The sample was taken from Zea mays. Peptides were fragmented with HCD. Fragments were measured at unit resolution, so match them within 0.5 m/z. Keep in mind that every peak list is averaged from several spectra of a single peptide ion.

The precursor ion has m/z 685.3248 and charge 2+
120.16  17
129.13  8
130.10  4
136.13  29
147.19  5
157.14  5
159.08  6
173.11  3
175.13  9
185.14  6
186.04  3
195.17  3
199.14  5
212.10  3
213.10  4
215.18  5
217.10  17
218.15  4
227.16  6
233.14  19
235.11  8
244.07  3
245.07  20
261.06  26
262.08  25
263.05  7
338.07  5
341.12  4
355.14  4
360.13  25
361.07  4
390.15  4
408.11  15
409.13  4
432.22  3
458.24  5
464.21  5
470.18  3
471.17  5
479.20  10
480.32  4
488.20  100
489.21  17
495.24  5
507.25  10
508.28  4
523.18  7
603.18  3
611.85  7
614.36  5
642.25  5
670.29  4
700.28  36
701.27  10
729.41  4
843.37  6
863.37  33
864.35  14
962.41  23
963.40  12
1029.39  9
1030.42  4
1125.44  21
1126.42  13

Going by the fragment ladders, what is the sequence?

Converting the precursor at m/z 685.3248 (2+) to neutral mass gives 1368.635 Da.

y ladder as read from the C-terminus, with water plus a proton (19.018) as the base:
y1 175.13: +156.11 = R
y2 262.08: +86.95 = S
y4 488.20: +226.12 = possibly E + P, or L/I + L/I (order not shown)
y5 603.18: +114.98 = D
y6 700.28: +97.10 = P
y7 863.37: +163.09 = Y
y8 962.41: +99.04 = V
y9 1125.44: +163.03 = Y
Going from the last y ion to the whole peptide (MH+): 244.20 = possibly D + E, or F + P, or L/I + M, or M(+15.99) + P (order not shown)

We read the b series from the N-terminus, starting from a proton (1.007):
b2 245.07: +244.06 = possibly D + E, or F + P, or L/I + M, or M(+15.99) + P (order not shown)
b3 408.11: +163.04 = Y
b4 507.25: +99.14 = V
b5 670.29: +163.04 = Y

Sequence with mass gaps: <244.06>YVYPD<226.12>SR.

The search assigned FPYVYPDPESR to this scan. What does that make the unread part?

The gap of 244.06 is FP, calculated 244.121.
The gap of 226.12 is PE, calculated 226.095.
Its calculated mass is 1368.635 Da, and the precursor gives 1368.635.

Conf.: near certain
Fragment assignments:
ion	m/z
Imm-Y	136.13
y1-H2O	157.14
y1	175.13
a2	217.10
b2-H2O	227.16
y2-H2O	244.07
b2	245.07
y2	262.08
b3-H2O	390.15
b3	408.11
b3 isotope	409.13
y7^2	432.22
y4-H2O	470.18
y4-NH3	471.17
a4	479.20
y4	488.20
b4	507.25
b4 isotope	508.28
y5	603.18
y10^2	611.85
a5	642.25
b5	670.29
y6	700.28
y6 isotope	701.27
y7	863.37
y8	962.41
y8 isotope	963.40
y9	1125.44
y9 isotope	1126.42